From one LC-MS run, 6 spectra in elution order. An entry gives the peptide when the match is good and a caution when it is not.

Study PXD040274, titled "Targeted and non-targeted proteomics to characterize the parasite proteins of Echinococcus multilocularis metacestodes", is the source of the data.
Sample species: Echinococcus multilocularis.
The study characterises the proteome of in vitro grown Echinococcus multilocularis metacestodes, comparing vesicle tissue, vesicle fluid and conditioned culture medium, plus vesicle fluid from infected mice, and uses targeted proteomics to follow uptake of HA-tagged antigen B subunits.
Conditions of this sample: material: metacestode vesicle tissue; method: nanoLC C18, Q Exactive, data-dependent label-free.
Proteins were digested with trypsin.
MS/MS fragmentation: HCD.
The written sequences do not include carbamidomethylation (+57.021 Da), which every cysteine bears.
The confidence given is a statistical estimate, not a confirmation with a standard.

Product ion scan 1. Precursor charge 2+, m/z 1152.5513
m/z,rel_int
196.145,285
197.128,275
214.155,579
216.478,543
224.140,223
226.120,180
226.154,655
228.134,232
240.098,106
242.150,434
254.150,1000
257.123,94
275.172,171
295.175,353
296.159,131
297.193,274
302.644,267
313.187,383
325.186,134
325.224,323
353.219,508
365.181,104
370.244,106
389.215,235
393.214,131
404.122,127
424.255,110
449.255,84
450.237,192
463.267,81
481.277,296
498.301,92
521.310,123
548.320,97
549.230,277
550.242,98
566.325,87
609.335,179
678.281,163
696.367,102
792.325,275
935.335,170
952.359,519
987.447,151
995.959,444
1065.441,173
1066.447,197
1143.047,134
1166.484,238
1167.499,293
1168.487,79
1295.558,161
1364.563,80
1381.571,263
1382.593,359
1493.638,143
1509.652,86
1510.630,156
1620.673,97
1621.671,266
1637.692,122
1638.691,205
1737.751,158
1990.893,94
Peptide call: QIAPGVVQQ[+0.9840]SQTICNECNGAK at M+1 (0.70); else QIAPGVVQ[+0.9840]QSQTICNECNGAK at M+1 (0.15)
Fragment annotation, assuming the first: {"y3 +GAK": 275.172, "y4 +N": 389.215, "y6 +EC": 678.281, "y7 +N": 792.325, "y8 +C": 952.359, "y9 +I": 1065.441, "y10 +T": 1166.484, "y12 +SQ": 1381.571, "y13 +Q[+0.9840]": 1510.630, "y14 +Q": 1638.691, "y15 +V": 1737.751, "y18 +PGV": 1990.893, "y18 2+": 995.959, "b2 +QI": 242.150, "b3 +A": 313.187, "b6 +PGV": 566.325, "y8-NH3": 935.335, "y12-NH3": 1364.563, "y14-H2O": 1620.673, "y14-NH3": 1621.671, "y18-NH3 2+": 987.447, "b2-H2O": 224.140, "b3-H2O": 295.175, "b3-NH3": 296.159, "b4-NH3": 393.214, "b5-H2O": 449.255, "b5-NH3": 450.237, "b6-H2O": 548.320, "a2": 214.155, "parent-H2O 2+": 1143.047, "APG internal": 226.120, "VQ internal": 228.134, "PGV internal": 254.150, "APGV internal": 325.186, "PGVV internal": 353.219, "CNE internal": 404.122, "PGVVQ internal": 481.277, "y9 iso1": 1066.447}

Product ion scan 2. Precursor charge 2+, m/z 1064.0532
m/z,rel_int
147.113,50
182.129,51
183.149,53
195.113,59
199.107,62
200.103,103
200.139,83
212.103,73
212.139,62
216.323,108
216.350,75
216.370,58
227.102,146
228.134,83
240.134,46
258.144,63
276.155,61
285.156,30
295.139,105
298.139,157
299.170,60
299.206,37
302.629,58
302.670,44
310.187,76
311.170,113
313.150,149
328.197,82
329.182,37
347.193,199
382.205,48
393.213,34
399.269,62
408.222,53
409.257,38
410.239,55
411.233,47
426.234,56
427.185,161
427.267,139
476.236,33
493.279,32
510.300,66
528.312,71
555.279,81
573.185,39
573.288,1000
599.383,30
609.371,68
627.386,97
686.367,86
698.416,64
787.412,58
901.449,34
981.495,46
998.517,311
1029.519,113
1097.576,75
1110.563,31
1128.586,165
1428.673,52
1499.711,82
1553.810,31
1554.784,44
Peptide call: KAQVTVASEDVPNTLPEAEK at M+1 (0.99)
Fragment annotation: {"y1 +K": 147.113, "y2 +E": 276.155, "y3 +A": 347.193, "y4 +E": 476.236, "y5 +P": 573.288, "y6 +L": 686.367, "y7 +T": 787.412, "y8 +N": 901.449, "y9 +P": 998.517, "y10 +V": 1097.576, "y13 +SED": 1428.673, "y14 +A": 1499.711, "b2 +KA": 200.139, "b3 +Q": 328.197, "b4 +V": 427.267, "b5 +T": 528.312, "b6 +V": 627.386, "b7 +A": 698.416, "b10 +SED": 1029.519, "b11 +V": 1128.586, "b15": 1553.810, "y2-H2O": 258.144, "y3-H2O": 329.182, "y5-H2O": 555.279, "y9-NH3": 981.495, "b2-H2O": 182.129, "b3-H2O": 310.187, "b3-NH3": 311.170, "b4-H2O": 409.257, "b4-NH3": 410.239, "b5-H2O": 510.300, "b6-H2O": 609.371, "b11-H2O": 1110.563, "a4": 399.269, "a6": 599.383, "PE-CO internal": 199.107, "AQ internal": 200.103, "PN internal": 212.103, "PE internal": 227.102, "QV internal": 228.134, "PNT-H2O internal": 295.139, "PEA internal": 298.139, "AQV internal": 299.170, "PNT internal": 313.150, "PNTL internal": 426.234}

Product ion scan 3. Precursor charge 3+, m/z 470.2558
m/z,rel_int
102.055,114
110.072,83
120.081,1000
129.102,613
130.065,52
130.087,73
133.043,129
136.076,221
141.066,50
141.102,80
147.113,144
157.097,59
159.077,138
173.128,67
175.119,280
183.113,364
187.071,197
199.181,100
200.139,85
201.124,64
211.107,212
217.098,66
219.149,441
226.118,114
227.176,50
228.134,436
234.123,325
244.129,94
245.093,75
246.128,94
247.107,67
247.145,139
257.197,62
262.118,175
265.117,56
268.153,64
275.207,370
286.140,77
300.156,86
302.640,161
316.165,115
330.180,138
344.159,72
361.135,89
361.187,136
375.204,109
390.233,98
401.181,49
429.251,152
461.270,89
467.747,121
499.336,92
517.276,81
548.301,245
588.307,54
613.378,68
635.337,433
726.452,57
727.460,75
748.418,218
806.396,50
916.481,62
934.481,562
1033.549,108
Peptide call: LNFVGELSSADKK at M+1 (0.99)
Fragment annotation: {"y1 +K": 147.113, "y2 +K": 275.207, "y3 +D": 390.233, "y4 +A": 461.270, "y5 +S": 548.301, "y6 +S": 635.337, "y7 +L": 748.418, "y9 +GE": 934.481, "y9 2+": 467.747, "y10 +V": 1033.549, "y10 2+": 517.276, "b2 +LN": 228.134, "b3 +F": 375.204, "y1-H2O": 129.102, "y1-NH3": 130.087, "y2-H2O": 257.197, "b2-NH3": 211.107, "a2": 200.139, "SA-H2O internal": 141.066, "VG internal": 157.097, "SA internal": 159.077, "LS-CO internal": 173.128, "LS-H2O internal": 183.113, "GE internal": 187.071, "LS internal": 201.124, "FV-CO internal": 219.149, "NF-CO internal": 234.123, "DK internal": 244.129, "FV internal": 247.145, "NF internal": 262.118, "VGE internal": 286.140, "GEL internal": 300.156, "SSAD internal": 361.135, "NFV internal": 361.187, "imm(E)": 102.055, "imm(F)": 120.081}

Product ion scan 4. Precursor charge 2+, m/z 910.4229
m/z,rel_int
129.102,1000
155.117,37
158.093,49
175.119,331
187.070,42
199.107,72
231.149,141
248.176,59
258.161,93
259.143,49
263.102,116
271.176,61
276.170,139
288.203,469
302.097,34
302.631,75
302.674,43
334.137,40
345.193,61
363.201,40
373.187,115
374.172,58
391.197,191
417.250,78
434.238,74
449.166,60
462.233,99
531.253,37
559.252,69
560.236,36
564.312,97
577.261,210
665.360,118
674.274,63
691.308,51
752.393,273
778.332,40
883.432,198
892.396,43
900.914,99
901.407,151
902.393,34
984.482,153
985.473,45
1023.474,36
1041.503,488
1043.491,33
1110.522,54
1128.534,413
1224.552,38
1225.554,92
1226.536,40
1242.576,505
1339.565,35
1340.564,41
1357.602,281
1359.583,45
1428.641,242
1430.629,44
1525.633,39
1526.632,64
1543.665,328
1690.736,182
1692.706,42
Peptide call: KFDADNSGTMSTFELR at M+1 (0.99)
Fragment annotation: {"y1 +R": 175.119, "y2 +L": 288.203, "y4 +FE": 564.312, "y5 +T": 665.360, "y6 +S": 752.393, "y7 +M": 883.432, "y8 +T": 984.482, "y9 +G": 1041.503, "y10 +S": 1128.534, "y11 +N": 1242.576, "y12 +D": 1357.602, "y13 +A": 1428.641, "y14 +D": 1543.665, "y15 +F": 1690.736, "b2 +KF": 276.170, "b3 +D": 391.197, "b4 +A": 462.233, "b5 +D": 577.261, "b6 +N": 691.308, "b7 +S": 778.332, "y1-NH3": 158.093, "y2-NH3": 271.176, "y10-H2O": 1110.522, "y11-NH3": 1225.554, "y14-NH3": 1526.632, "b2-H2O": 258.161, "b2-NH3": 259.143, "b3-H2O": 373.187, "b3-NH3": 374.172, "b5-H2O": 559.252, "b5-NH3": 560.236, "b6-NH3": 674.274, "a2": 248.176, "a3": 363.201, "a4": 434.238, "parent-H2O 2+": 900.914, "parent-NH3 2+": 901.407, "DA internal": 187.070, "FD internal": 263.102, "DAD internal": 302.097, "FDA internal": 334.137, "FDAD internal": 449.166}

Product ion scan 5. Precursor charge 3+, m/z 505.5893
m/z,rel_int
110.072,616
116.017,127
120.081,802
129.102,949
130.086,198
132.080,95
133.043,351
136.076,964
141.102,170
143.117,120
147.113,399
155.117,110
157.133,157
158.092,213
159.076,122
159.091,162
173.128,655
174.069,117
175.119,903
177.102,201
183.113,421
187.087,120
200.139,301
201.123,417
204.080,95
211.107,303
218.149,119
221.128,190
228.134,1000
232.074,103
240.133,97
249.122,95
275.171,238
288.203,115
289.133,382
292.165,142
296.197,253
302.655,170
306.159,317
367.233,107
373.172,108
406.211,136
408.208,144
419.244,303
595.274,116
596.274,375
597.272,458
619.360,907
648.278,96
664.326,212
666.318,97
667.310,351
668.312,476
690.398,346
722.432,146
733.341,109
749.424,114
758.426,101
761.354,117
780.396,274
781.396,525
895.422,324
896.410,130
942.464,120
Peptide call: YKGSLDCALSIMR at M+1 (0.99)
Fragment annotation: {"y1 +R": 175.119, "y2 +M": 306.159, "y3 +I": 419.244, "y5 +LS": 619.360, "y6 +A": 690.398, "b2 +YK": 292.165, "b6": 664.326, "y1-NH3": 158.092, "y2-NH3": 289.133, "GSLD internal": 373.172, "imm(C(cam))": 133.043, "imm(Y)": 136.076}

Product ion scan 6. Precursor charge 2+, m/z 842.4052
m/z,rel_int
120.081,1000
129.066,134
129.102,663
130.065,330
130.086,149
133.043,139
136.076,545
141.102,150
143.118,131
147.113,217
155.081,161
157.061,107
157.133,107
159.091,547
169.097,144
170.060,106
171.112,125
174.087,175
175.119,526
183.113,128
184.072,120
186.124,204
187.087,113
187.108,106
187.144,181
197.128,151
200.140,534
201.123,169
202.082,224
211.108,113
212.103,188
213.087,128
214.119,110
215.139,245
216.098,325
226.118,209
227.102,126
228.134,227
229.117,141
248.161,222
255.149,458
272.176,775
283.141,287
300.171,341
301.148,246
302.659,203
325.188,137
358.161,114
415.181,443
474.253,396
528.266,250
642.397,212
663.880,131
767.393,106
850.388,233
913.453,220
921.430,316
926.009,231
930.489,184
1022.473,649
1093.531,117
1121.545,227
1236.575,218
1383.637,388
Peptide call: WLFDVTACCLLER at M+1 (0.99)
Fragment annotation: {"y1 +R": 175.119, "y6": 850.388, "y7 +A": 921.430, "y8 +T": 1022.473, "y9 +V": 1121.545, "y10 +D": 1236.575, "y11 +F": 1383.637, "b2 +WL": 300.171, "a2": 272.176, "imm(F)": 120.081, "imm(C(cam))": 133.043, "imm(W)": 159.091}